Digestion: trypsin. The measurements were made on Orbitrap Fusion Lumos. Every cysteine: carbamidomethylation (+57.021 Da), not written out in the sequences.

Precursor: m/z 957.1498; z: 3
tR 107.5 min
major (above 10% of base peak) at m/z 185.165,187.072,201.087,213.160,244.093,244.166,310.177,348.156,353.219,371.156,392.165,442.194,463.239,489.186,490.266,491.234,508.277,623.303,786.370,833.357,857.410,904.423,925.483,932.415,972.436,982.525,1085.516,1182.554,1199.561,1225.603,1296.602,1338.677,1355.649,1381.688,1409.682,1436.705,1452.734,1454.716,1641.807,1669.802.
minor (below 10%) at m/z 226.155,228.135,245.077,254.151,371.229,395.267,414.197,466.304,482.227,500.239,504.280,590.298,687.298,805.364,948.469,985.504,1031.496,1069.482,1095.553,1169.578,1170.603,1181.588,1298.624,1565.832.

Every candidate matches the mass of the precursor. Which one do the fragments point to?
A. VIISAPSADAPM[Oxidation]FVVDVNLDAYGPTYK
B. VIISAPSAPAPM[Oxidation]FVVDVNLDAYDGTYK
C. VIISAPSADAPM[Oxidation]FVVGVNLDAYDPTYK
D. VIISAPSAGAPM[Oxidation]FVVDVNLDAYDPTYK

C, i.e. VIISAPSADAPM[Oxidation]FVVGVNLDAYDPTYK.

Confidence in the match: 0.99
Ions assigned: a2 (185.17); b2 (213.16); y2 (310.18); int(PSAD) (371.16); int(PM[Oxidation]F) (392.17); b4-H2O (395.27); int(NLDA) (414.20); int(PSADA) (442.19); b5-H2O (466.30); y4-H2O (490.27); int(PM[Oxidation]FV) (491.23); y4 (508.28); int(PM[Oxidation]FVV) (590.30); y5 (623.30); y6 (786.37); y7 (857.41); y8 (972.44); y9 (1085.52); b12 (1169.58); y10 (1199.56); y11 (1298.62); y12 (1355.65); y13-H2O (1436.71); y13 (1454.72)